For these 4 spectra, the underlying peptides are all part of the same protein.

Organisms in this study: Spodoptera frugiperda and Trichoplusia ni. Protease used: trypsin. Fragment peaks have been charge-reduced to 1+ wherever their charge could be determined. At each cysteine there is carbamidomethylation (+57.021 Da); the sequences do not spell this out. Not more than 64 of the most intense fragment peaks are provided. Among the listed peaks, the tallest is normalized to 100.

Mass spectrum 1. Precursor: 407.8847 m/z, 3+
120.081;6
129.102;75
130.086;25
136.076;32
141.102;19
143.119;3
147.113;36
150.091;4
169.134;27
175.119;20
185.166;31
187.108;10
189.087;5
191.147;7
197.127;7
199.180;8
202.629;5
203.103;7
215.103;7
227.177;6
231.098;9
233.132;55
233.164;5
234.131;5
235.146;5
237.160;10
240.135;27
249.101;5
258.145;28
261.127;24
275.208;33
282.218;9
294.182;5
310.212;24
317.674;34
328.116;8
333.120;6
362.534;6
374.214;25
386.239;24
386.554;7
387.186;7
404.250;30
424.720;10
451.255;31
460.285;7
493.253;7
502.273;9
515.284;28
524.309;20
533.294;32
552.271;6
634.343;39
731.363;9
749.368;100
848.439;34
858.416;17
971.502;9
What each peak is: 147.113 is y1 +K; 275.208 is y2 +K; 404.250 is y3 +E; 202.629 is y3++; 533.294 is y4 +E; 634.343 is y5 +T; 317.674 is y5++; 749.368 is y6 +D; 848.439 is y7 +V; 424.720 is y7++; 261.127 is b2 +M(ox)L; 374.214 is b3 +L; 129.102 is y1-H2O; 130.086 is y1-NH3; 386.239 is y3-H2O; 515.284 is y4-H2O; 258.145 is y4-H2O++; 731.363 is y6-H2O; 197.127 is b2-CH4SO; 310.212 is b3-CH4SO; 524.309 is b5-CH4SO; 233.132 is a2; 386.554 is precursor-CH4SO+++; 187.108 is VD-CO internal; 199.180 is LL-CO internal; 203.103 is TE-CO internal; 215.103 is VD internal; 227.177 is LL internal; 231.098 is TE internal; 387.186 is EEK internal
Ranking:
- M(ox)LLVDTEEKK, 99%

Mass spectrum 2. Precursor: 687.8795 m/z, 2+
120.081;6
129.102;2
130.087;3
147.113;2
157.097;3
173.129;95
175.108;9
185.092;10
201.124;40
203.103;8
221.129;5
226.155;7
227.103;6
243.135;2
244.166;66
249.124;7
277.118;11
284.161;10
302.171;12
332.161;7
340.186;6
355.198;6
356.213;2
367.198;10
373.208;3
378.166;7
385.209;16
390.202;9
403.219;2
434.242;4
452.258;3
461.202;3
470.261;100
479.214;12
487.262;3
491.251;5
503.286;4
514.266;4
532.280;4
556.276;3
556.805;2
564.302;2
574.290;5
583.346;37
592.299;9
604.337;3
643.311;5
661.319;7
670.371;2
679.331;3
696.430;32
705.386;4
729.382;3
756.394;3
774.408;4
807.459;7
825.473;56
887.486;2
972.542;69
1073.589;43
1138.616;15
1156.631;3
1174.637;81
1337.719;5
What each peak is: 147.113 is y1 +K; 244.166 is y2 +P; 373.208 is y3 +E; 470.261 is y4 +P; 583.346 is y5 +L; 696.430 is y6 +I; 825.473 is y7 +E; 972.542 is y8 +F; 1073.589 is y9 +T; 1174.637 is y10 +T; 201.124 is b2 +SI; 302.171 is b3 +T; 403.219 is b4 +T; 679.331 is b6 +FE; 129.102 is y1-H2O; 130.087 is y1-NH3; 226.155 is y2-H2O; 355.198 is y3-H2O; 807.459 is y7-H2O; 1156.631 is y10-H2O; 284.161 is b3-H2O; 385.209 is b4-H2O; 532.280 is b5-H2O; 661.319 is b6-H2O; 774.408 is b7-H2O; 887.486 is b8-H2O; 173.129 is a2; 175.108 is TT-CO internal; 185.092 is TT-H2O internal; 203.103 is TT internal; 221.129 is TF-CO internal; 227.103 is PE internal; 243.135 is EI internal; 249.124 is TF internal; 277.118 is FE internal; 340.186 is LPE internal; 378.166 is TFE internal; 390.202 is FEI internal; 479.214 is TTFE internal; 491.251 is TFEI internal; 503.286 is FEIL internal; 120.081 is immonium F
Ranking:
- SITTFEILPEPK, 99%

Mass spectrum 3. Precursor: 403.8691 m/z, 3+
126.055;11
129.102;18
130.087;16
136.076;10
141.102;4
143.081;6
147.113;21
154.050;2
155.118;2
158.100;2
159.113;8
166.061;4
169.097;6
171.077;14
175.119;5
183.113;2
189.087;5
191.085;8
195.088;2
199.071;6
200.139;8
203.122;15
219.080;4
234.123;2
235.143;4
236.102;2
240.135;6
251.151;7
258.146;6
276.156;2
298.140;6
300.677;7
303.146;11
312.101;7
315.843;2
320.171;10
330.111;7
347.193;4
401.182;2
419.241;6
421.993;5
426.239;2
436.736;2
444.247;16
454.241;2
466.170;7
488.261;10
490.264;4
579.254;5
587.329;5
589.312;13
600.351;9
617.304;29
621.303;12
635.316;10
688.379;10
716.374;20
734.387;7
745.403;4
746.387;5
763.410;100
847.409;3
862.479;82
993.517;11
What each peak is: 147.113 is y1 +K; 276.156 is y2 +E; 347.193 is y3 +A; 444.247 is y4 +P; 600.351 is y5 +R; 300.677 is y5++; 763.410 is y6 +Y; 862.479 is y7 +V; 993.517 is y8 +M; 129.102 is y1-H2O; 130.087 is y1-NH3; 258.146 is y2-H2O; 426.239 is y4-H2O; 745.403 is y6-H2O; 746.387 is y6-NH3; 488.261 is y8-H2O++; 199.071 is b2-H2O; 330.111 is b3-H2O; 189.087 is a2; 141.102 is PA-CO internal; 169.097 is PA internal; 191.085 is SM-CO internal; 219.080 is SM internal; 298.140 is PAE internal; 320.171 is YR internal; 419.241 is VYR internal; 454.241 is RPAE internal; 136.076 is immonium Y
Ranking:
- ESMVYRPAEK, 99%

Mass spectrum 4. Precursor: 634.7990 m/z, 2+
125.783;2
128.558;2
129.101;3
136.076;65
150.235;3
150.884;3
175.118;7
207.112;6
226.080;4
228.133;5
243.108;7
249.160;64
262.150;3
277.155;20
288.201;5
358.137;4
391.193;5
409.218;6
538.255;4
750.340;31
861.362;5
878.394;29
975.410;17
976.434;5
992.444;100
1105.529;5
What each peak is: 175.118 is y1 +R; 262.150 is y2 +S; 409.218 is y3 +F; 538.255 is y4 +E; 750.340 is y6 +DP; 878.394 is y7 +Q; 992.444 is y8 +N; 1105.529 is y9 +L; 277.155 is b2 +YL; 391.193 is b3 +N; 861.362 is y7-NH3; 975.410 is y8-NH3; 249.160 is a2; 228.133 is LN internal; 243.108 is NQ internal; 136.076 is immonium Y
Ranking:
- YLNQDPEFSR, 99%

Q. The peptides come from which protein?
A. glutamate synthase (NADH) (LOC113502498, A0A7E5WIC2, Trichoplusia ni).